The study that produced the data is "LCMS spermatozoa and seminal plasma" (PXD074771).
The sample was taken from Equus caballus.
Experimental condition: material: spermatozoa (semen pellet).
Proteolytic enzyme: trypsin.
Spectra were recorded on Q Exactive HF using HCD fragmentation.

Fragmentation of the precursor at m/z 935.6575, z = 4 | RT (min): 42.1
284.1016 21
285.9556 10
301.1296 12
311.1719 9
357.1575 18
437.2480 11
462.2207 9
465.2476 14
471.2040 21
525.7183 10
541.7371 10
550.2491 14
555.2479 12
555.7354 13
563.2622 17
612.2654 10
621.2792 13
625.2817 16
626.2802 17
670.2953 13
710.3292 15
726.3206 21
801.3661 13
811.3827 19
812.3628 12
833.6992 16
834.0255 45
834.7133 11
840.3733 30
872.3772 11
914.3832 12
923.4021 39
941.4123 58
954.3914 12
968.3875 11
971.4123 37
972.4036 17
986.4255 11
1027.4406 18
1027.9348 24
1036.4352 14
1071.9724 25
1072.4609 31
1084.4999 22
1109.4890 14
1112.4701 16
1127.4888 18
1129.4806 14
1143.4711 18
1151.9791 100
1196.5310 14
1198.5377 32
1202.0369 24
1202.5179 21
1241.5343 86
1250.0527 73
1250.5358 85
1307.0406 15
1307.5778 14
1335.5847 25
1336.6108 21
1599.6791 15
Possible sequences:
1) DVLHC(+57.02)TNTWNPVC(+57.02)AT(+27.99)DDITYHNIC(+57.02)TFC(+57.02)QQK 0.45
2) DVLHC(+57.02)TNTWNPVC(+57.02)ATDDIT(+27.99)YHNIC(+57.02)TFC(+57.02)QQK 0.40
Taxon: Equus caballus
Assigned peaks, assuming the first:
284.1016 21 n/a
285.9556 10 n/a
301.1296 12 internal-WN
311.1719 9 internal-NPV
357.1575 18 internal-PVC(+57.02)
437.2480 11 n/a
462.2207 9 n/a
465.2476 14 b4
471.2040 21 b8++
525.7183 10 n/a
541.7371 10 n/a
550.2491 14 n/a
555.2479 12 b9-H2O++
555.7354 13 b9-NH3++
563.2622 17 y4
612.2654 10 b10-H2O++
621.2792 13 b10++
625.2817 16 b5
626.2802 17 n/a
670.2953 13 n/a
710.3292 15 y5
726.3206 21 b6
801.3661 13 n/a
811.3827 19 y6
812.3628 12 n/a
833.6992 16 y20+++
834.0255 45 n/a
834.7133 11 n/a
840.3733 30 b7
872.3772 11 n/a
914.3832 12 n/a
923.4021 39 b8-H2O
941.4123 58 b8
954.3914 12 y7-NH3
968.3875 11 n/a
971.4123 37 y7
972.4036 17 n/a
986.4255 11 n/a
1027.4406 18 y16-H2O++
1027.9348 24 y16-NH3++
1036.4352 14 y16++
1071.9724 25 y17++
1072.4609 31 n/a
1084.4999 22 y8
1109.4890 14 b9-H2O
1112.4701 16 b19-H2O++
1127.4888 18 b9
1129.4806 14 n/a
1143.4711 18 y18-NH3++
1151.9791 100 y18++
1196.5310 14 n/a
1198.5377 32 y9
1202.0369 24 n/a
1202.5179 21 n/a
1241.5343 86 b10
1250.0527 73 y20++
1250.5358 85 n/a
1307.0406 15 y21++
1307.5778 14 n/a
1335.5847 25 y10
1336.6108 21 n/a
1599.6791 15 y12